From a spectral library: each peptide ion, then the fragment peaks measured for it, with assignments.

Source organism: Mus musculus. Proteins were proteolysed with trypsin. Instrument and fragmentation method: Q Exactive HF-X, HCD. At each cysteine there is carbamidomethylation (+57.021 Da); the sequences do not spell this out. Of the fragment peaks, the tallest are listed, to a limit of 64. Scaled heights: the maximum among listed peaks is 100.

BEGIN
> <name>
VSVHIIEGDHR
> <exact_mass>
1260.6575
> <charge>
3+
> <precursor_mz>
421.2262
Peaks
* 102.055; I=28 "Imm-E"
* 104.053; I=13
* 110.072; I=51 "Imm-H"
* 120.081; I=53
* 129.066; I=12
* 129.102; I=47
* 130.087; I=16
* 136.076; I=18
* 147.077; I=17
* 147.113; I=29
* 157.061; I=16
* 159.091; I=11
* 159.113; I=21 "a2"
* 173.129; I=50
* 175.072; I=19
* 175.119; I=57 "y1"
* 183.113; I=15
* 187.108; I=14 "b2"
* 191.118; I=36
* 197.129; I=38
* 201.124; I=40
* 203.067; I=14
* 223.156; I=19
* 225.124; I=15
* 226.155; I=17
* 237.135; I=16
* 244.166; I=100
* 251.150; I=17
* 272.087; I=17
* 272.172; I=17
* 288.203; I=24
* 290.098; I=29
* 306.156; I=13 "int. SVH-18"
* 312.178; I=99 "y2"
* 324.167; I=42 "int. SVH"
* 326.171; I=12 "y8(3+)"
* 359.240; I=30
* 423.241; I=13
* 431.744; I=25
* 437.251; I=20 "int. SVHI"
* 440.287; I=38
* 484.226; I=21 "y4"
* 487.308; I=16
* 488.752; I=39 "y8(2+)"
* 498.268; I=23
* 506.235; I=17
* 532.773; I=31
* 536.319; I=10 "b5"
* 576.288; I=40
* 581.308; I=11
* 581.802; I=29 "y10(2+)"
* 613.268; I=27 "y5"
* 616.341; I=12
* 623.245; I=43
* 625.256; I=10
* 634.371; I=26
* 712.286; I=13
* 726.353; I=49 "y6"
* 749.395; I=55
* 821.376; I=14
* 839.437; I=32 "y7"
* 862.484; I=23
* 908.411; I=20
* 977.505; I=23
END
Match probability: 0.99

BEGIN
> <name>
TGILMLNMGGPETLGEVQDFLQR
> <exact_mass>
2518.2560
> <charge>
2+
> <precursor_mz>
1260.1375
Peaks
* 107.471; I=9
* 120.082; I=11 "Imm-F"
* 136.076; I=20
* 138.056; I=14
* 168.065; I=11
* 204.087; I=15
* 219.114; I=38
* 234.145; I=20
* 263.139; I=14
* 272.163; I=19 "b3"
* 273.160; I=12
* 277.155; I=17
* 303.903; I=18
* 303.945; I=82
* 318.182; I=61
* 332.199; I=14
* 334.177; I=25
* 335.184; I=9
* 347.229; I=10
* 385.247; I=13 "b4"
* 386.245; I=19
* 395.199; I=9
* 424.223; I=19
* 431.270; I=11
* 447.260; I=24
* 453.251; I=23
* 467.267; I=15
* 481.245; I=41
* 495.263; I=34
* 516.284; I=21 "b5"
* 523.253; I=17
* 563.334; I=12 "y4"
* 566.335; I=18
* 594.326; I=22
* 608.338; I=12
* 629.366; I=14 "b6"
* 678.356; I=12 "y5"
* 719.023; I=10
* 790.386; I=12
* 795.409; I=14
* 797.433; I=9
* 884.445; I=10
* 905.479; I=14 "y7"
* 1061.859; I=13
* 1068.036; I=15 "y19(2+)"
* 1091.532; I=25 "y9"
* 1126.513; I=10
* 1204.612; I=13 "y10"
* 1227.572; I=21
* 1397.679; I=14
* 1398.669; I=14
* 1400.672; I=14
* 1484.697; I=20
* 1485.706; I=26
* 1486.684; I=11
* 1531.771; I=21 "y13"
* 1544.224; I=13
* 1591.789; I=15
* 1592.258; I=100
* 1598.778; I=13
* 1645.818; I=32 "y15"
* 1784.828; I=11
END
Match probability: 0.99

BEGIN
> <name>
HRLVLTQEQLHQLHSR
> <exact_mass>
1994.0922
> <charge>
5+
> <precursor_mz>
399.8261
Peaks
* 101.071; I=25 "Imm-Q"
* 102.055; I=27 "Imm-E"
* 104.053; I=13
* 110.072; I=44 "Imm-H"
* 120.081; I=30
* 129.103; I=45
* 136.076; I=100
* 147.113; I=14
* 157.134; I=29
* 175.120; I=21 "y1"
* 185.129; I=20
* 203.121; I=58
* 215.851; I=17
* 219.113; I=43
* 230.630; I=13
* 231.113; I=19
* 239.667; I=16
* 244.166; I=45
* 246.181; I=13
* 249.161; I=12
* 251.150; I=20
* 253.663; I=14 "b4(2+)"
* 262.152; I=21 "y2"
* 267.116; I=52
* 295.111; I=10
* 303.934; I=11
* 310.206; I=14 "b5(2+)"
* 346.183; I=31
* 351.724; I=16 "b6-18(2+)"
* 356.183; I=12
* 360.731; I=16 "b6(2+)"
* 361.707; I=19
* 369.226; I=32
* 385.224; I=11
* 389.210; I=52 "y6(2+)"
* 393.017; I=16
* 393.215; I=12
* 396.422; I=30 "precursor-17(5+)"
* 396.622; I=21 "precursor-17(5+) isotope"
* 396.821; I=12 "precursor-17(5+) 2nd isotope"
* 424.758; I=18 "b7(2+)"
* 445.752; I=19 "y7(2+)"
* 457.247; I=16
* 459.268; I=30
* 460.256; I=21
* 461.253; I=15
* 468.293; I=11
* 489.284; I=15 "b8(2+)"
* 498.303; I=19
* 501.268; I=18 "y8-17(2+)"
* 505.282; I=86
* 506.293; I=14
* 512.295; I=17 "y4"
* 569.341; I=82
* 609.328; I=20
* 613.337; I=27
* 614.341; I=27
* 619.406; I=15 "b5"
* 626.271; I=12
* 636.321; I=61
* 640.353; I=24 "y5"
* 684.379; I=12
* 685.380; I=20
* 739.356; I=12
END
Match probability: 0.99

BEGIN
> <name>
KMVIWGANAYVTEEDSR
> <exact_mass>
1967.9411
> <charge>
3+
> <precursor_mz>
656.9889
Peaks
* 101.072; I=4
* 102.056; I=9 "Imm-E"
* 110.072; I=7
* 115.087; I=4
* 120.081; I=9
* 129.103; I=23
* 130.087; I=3
* 136.076; I=36 "Imm-Y"
* 143.118; I=25
* 147.113; I=14
* 159.092; I=8 "Imm-W"
* 171.113; I=15
* 175.120; I=5 "y1"
* 199.180; I=5
* 207.113; I=8
* 226.155; I=14
* 228.135; I=3
* 231.097; I=5
* 235.107; I=4
* 244.166; I=100
* 262.151; I=17 "y2"
* 301.130; I=8
* 377.180; I=4 "y3"
* 400.232; I=4
* 401.709; I=6
* 414.215; I=10
* 470.332; I=4
* 486.262; I=5 "b9(2+)"
* 499.769; I=14
* 506.222; I=8 "y4"
* 527.302; I=3
* 529.272; I=6
* 531.783; I=5
* 539.611; I=9
* 542.318; I=4
* 586.292; I=4
* 602.827; I=4
* 635.263; I=9 "y5"
* 667.347; I=4
* 696.357; I=5
* 736.312; I=34 "y6"
* 752.899; I=4
* 760.386; I=7
* 802.405; I=4
* 808.912; I=17
* 835.380; I=18 "y7"
* 837.424; I=36
* 843.373; I=15
* 844.374; I=16
* 892.946; I=5
* 900.479; I=5 "b8"
* 901.946; I=19
* 915.488; I=4
* 951.507; I=5
* 956.461; I=14
* 957.460; I=21
* 971.514; I=11 "b9"
* 998.448; I=7 "y8"
* 1041.548; I=8
* 1042.552; I=15
* 1069.544; I=20
* 1070.548; I=54
* 1134.577; I=5 "b10"
* 1145.591; I=4
END
Match probability: 0.99